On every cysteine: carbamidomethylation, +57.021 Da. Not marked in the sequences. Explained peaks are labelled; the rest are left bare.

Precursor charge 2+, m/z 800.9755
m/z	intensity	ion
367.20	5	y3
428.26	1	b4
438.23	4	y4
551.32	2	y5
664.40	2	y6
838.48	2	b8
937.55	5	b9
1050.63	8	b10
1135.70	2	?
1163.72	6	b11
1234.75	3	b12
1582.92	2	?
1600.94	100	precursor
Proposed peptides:
* GLTRPELAVLLAYGK (prob. 0.90)
Modifications: none; Elemental formula: C74H125N19O20; Precursor mass error: +1.0 ppm; Intensity explained: 98%; From protein: NAD-specific glutamate dehydrogenase GdhZ (gdhZ, A0A0H3C571); Species: Caulobacter vibrioides

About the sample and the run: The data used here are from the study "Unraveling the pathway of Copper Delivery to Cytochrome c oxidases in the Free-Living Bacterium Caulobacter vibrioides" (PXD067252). organism=Caulobacter vibrioides NA1000. Enzyme: trypsin. Instrument: timsTOF Pro.